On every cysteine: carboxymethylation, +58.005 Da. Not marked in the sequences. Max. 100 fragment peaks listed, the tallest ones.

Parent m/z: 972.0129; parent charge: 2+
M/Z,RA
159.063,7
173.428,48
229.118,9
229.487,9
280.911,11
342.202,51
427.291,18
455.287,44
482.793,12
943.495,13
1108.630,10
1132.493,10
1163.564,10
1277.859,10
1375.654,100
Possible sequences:
* IIDLIPDGYPQISCLPK [90%]
Modified residues: only the fixed ones
Theoretical neutral mass: 1942.0122 Da
Error: -0.5 ppm
Matched intensity: 68%
Backbone bonds with an ion: 5 of 16
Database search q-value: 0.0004
Species: Mus musculus
Precursor neutral mass: 1942.011 Da
Order not shown by the fragments: I1-D3, P6-D7, G8-Y9, P10-K17
Matched peaks:
m/z 943.495: y8
m/z 1163.564: y10
m/z 1375.654: y12
m/z 342.202: b3
m/z 455.287: b4
m/z 427.291: a4
m/z 229.118: int(ID)

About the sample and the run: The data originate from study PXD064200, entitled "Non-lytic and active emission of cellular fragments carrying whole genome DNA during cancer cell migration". Organism(s): Mus musculus. The study characterises large non-lytic cellular fragments, termed motile vesicles (MoVes), released by migrating cancer cells, and asks whether they carry genomic DNA and distinct proteins. Vesicle proteins isolated from the conditioned medium of mouse 4T1 breast cancer cells were profiled by LC-MS/MS. Only one run is deposited here, so no comparisons are supported. Cleaved with trypsin. Acquisition instrument: Orbitrap Fusion.